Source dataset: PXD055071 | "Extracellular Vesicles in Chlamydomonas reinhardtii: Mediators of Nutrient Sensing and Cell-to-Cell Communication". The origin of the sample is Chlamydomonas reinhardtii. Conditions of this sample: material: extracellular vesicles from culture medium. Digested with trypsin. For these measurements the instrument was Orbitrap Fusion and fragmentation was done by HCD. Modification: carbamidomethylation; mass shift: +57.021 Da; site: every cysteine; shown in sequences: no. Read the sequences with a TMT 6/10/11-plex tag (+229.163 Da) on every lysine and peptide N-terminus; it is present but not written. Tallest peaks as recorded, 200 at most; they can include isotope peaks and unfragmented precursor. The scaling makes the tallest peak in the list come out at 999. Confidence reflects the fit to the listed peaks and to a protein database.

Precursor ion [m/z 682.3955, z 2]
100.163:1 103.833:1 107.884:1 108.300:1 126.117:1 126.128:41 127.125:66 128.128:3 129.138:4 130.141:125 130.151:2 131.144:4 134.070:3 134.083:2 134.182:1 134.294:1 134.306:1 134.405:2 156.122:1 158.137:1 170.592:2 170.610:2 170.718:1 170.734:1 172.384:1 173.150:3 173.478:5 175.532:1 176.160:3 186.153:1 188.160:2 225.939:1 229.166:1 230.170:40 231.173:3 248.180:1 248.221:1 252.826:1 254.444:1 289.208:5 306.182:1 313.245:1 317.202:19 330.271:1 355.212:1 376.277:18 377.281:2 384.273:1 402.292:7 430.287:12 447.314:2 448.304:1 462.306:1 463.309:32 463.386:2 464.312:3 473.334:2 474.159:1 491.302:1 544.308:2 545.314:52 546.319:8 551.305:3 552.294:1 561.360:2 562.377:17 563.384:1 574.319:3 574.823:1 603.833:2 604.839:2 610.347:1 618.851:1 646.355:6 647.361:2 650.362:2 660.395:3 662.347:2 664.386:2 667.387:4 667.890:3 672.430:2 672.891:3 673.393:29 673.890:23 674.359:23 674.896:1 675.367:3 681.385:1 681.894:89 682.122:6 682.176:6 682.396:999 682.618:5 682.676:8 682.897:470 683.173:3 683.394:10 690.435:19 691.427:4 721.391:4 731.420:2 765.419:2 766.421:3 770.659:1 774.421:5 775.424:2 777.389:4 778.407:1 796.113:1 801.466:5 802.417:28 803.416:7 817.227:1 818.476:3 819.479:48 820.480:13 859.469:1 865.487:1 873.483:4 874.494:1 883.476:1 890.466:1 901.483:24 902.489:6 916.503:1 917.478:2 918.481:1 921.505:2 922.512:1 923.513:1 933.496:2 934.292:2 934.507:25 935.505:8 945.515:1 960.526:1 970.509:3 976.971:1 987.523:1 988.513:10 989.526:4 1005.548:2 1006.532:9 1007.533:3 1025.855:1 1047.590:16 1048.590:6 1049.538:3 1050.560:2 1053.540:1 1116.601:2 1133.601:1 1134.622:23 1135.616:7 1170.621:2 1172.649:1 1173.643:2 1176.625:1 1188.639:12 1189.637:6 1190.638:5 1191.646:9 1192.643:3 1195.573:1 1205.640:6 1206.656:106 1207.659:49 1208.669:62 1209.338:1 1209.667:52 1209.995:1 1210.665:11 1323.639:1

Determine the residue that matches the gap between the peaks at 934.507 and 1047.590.
Here the gap is 113.083, a match for leucine or isoleucine (L/I) with its residue mass of 113.084.

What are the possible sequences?
#1 SIDEQVSK	0.99

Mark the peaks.
parent++ = 682.396, parent++ 13C = 682.897, tag reporter = 130.141, tag reporter = 127.125, b3 = 545.314, y5 = 819.479, tag reporter = 126.128, cleaved tag = 230.170, y2 = 463.309, parent-H2O++ = 673.393, b5 = 802.417, y6 = 934.507, b6 = 901.483, parent-H2O++ 13C = 673.890, b4 = 674.359, b1 = 317.202, y4 = 690.435, y1 = 376.277, y3 = 562.377, y7 = 1047.590, y5 13C = 820.480, b2 = 430.287, b7 = 988.513, parent++ 13C2 = 683.394, b3 13C = 546.319, y6 13C = 935.505, a2 = 402.292, b5 13C = 803.416, b6 13C = 902.489, y7 13C = 1048.590, a5 = 774.421, y5-H2O = 801.466, a1 = 289.208, tag reporter = 129.138, tag reporter = 131.144, b4 13C = 675.367, cleaved tag 13C = 231.173, y2 13C = 464.312, b7-H2O = 970.509, tag reporter = 128.128, y1 13C = 377.281, a5 13C = 775.424, y4-H2O = 672.430, y6-NH3 = 917.478, y6-H2O = 916.503, y3 13C = 563.384, b6-H2O = 883.476, y6-NH3 13C = 918.481, a7 = 960.526, tag reporter = 126.117